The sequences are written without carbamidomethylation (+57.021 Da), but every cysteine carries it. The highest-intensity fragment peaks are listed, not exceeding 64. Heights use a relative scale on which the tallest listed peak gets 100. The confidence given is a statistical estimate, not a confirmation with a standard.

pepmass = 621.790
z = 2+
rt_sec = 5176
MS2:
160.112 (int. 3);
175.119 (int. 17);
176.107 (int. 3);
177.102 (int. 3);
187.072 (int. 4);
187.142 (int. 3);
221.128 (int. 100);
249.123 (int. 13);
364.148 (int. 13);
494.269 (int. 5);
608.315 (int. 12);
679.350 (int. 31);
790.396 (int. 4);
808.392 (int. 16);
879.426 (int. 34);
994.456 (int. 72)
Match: TFDAEANGYVR
Match probability: 0.99
Mods: none | Molecular formula: C54H79N15O19 | Calculated monoisotopic mass: 1241.5677 Da | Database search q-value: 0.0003 | Precursor neutral mass: 1241.565 Da | Residues the ladder does not order: T1-F2, G8-V10
Fragment annotation: 175.119 y1, 187.072 internal-DA, 221.128 a2, 249.123 b2, 364.148 b3, 494.269 y4, 608.315 y5, 679.350 y6, 808.392 y7, 879.426 y8, 994.456 y9

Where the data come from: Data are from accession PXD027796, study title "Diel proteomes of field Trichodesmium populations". Sample details: organism: Trichodesmium; material: colonies of mixed morphology; setting: open ocean surface, subtropical Atlantic; extract: SDS protein extract, tryptic digest. The digest was prepared with trypsin. The spectra were recorded on Q Exactive HF.